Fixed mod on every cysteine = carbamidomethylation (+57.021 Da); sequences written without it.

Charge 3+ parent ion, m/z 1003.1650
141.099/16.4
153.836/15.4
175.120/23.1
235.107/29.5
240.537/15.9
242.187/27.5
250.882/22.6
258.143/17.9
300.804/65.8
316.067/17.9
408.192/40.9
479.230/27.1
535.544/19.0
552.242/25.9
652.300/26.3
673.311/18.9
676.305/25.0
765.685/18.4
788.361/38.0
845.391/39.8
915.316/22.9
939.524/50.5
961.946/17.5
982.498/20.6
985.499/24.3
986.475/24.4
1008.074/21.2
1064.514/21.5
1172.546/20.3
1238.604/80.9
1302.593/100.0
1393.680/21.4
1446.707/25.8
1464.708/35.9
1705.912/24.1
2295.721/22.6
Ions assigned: y3 408.192; y4 479.230; b5 552.242; y6 673.311; b7 788.361; y8 845.391; b9 1064.514; y12 1302.593; b13-H2O 1446.707; b13 1464.708; b15 1705.912
Match: ALN[+0.9840]DHHVYLEGTLLKPNM[+15.9949]VTAGHACTK
P(correct): 0.75
Alternatives: ALN[+0.9840]DHHVYLEGTLLKP[+15.9949]NMVTAGHACTK - 0.05; none of these - 0.20
Localization is not certain.

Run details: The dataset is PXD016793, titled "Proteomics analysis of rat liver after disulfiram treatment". Organism: Rattus norvegicus. Conditions of this sample: strain: Sprague-Dawley; material: liver; treatment: disulfiram; dose: 100 mg/kg body weight; medium: standard diet; time: 12 weeks. The peptides result from digestion with trypsin. Mass spectrometer Q Exactive, fragmentation HCD.